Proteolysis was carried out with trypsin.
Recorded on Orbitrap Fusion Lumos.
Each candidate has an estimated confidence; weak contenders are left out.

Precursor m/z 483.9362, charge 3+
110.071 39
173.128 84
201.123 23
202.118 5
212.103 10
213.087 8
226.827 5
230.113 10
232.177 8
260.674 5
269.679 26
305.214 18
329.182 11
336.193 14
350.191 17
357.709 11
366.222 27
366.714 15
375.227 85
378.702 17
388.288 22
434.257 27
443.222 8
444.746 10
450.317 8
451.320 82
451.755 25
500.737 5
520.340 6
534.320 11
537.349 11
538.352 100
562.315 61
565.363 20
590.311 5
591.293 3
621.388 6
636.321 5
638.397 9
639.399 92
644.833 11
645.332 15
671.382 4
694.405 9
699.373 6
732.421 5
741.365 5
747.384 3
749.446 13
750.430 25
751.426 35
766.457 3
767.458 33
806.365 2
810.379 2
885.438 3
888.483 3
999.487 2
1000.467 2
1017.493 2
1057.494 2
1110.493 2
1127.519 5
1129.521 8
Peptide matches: {"[TMTpro]-EQHGENK[TMTpro]": "99%"}
Precursor mass error: -0.1 ppm
Cleavages seen: 6 of 6
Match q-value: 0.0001
Precursor neutral mass: 1448.787 Da
Fragment annotation: 451.320 (y1), 562.315 (b2), 110.071 (immonium H), 751.426 (y4), 434.257 (b1), 565.363 (y2), 305.214 (tag ion), 350.191 (b3^2+), 378.702 (b4^2+), 534.320 (a2), 444.746 (y5^2+), 694.405 (y3), 443.222 (b5^2+), 699.373 (b3), 671.382 (a3), 888.483 (y5), 885.438 (b5), 999.487 (b6)